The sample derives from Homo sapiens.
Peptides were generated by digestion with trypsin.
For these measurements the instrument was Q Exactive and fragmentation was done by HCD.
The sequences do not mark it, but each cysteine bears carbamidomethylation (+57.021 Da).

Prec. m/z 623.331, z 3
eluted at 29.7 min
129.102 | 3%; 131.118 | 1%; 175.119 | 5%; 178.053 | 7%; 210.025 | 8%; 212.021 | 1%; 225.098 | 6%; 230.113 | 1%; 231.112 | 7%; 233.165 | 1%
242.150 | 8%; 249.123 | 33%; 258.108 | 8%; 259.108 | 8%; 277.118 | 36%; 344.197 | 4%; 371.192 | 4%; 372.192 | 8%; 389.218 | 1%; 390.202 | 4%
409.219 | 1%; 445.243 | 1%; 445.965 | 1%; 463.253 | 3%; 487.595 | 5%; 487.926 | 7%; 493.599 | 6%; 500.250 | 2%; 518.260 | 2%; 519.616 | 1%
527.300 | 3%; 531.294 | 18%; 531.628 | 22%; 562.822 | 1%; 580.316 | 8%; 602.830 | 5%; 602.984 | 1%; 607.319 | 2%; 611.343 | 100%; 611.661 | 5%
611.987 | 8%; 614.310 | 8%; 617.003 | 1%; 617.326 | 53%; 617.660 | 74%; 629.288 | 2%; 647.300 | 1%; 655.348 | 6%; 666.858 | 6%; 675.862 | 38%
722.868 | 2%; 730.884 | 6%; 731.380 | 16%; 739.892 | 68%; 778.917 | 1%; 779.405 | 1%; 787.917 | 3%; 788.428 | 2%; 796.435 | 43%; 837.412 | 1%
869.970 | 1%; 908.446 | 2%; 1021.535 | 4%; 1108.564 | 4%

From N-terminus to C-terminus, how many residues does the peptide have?
16 residues.

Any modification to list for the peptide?
No modifications to list.

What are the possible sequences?
EFIQEPAKNRPGPQTR (prob. 99%)

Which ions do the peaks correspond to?
175.119,y1
230.113,internal QT
242.150,internal IQ
249.123,a2
258.108,internal QE
259.108,b2-H2O
277.118,b2
371.192,internal IQE
372.192,b3-H2O
389.218,internal FIQ
390.202,b3
463.253,y8++
493.599,y13+++
500.250,b4-H2O
518.260,b4
527.300,y9++
531.294,y14+++
531.628,y14+++ 13C
562.822,y10++
580.316,y15+++
602.830,y11-NH3++
607.319,b10++
611.343,y11++
617.326,precursor-H2O+++
617.660,precursor-NH3+++
629.288,b5-H2O
647.300,b5
655.348,y6
666.858,y12-H2O++
675.862,y12++
730.884,y13-H2O++
731.380,y13-NH3++
739.892,y13++
796.435,y14++
869.970,y15++